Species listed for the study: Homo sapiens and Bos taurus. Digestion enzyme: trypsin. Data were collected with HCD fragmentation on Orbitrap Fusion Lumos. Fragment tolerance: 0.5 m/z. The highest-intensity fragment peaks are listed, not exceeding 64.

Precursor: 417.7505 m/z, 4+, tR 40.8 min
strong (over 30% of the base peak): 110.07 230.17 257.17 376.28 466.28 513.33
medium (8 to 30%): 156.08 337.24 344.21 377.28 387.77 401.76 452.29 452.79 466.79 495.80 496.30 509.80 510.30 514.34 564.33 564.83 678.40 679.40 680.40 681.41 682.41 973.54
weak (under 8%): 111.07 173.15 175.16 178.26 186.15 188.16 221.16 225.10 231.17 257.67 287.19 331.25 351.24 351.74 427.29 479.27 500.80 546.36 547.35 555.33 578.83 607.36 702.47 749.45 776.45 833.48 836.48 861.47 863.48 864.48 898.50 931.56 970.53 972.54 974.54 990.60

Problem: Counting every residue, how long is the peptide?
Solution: It has 11 residues.

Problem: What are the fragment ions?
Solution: 376.28 (y(1)+) | 564.33 (y(3)+) | 776.45 (y(5)+) | 509.80 (y(7)++) | 496.30 (b(7)++) | 546.36 (y(3)-H2O+) | 973.54 (b(7)-H2O+) | 974.54 (b(7)-H2O+ iso1)

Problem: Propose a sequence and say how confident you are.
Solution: [TMT6plex]-FMAAIEVITSK[TMT6plex]
Probability correct: 99%

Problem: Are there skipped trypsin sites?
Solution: None present.

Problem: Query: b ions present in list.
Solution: b7.

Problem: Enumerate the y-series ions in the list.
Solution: y1, y3, y5 and y7.

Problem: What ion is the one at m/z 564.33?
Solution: Assignment for m/z 564.33: y(3)+, i.e. the last 3 residues (TSK), charge 1+.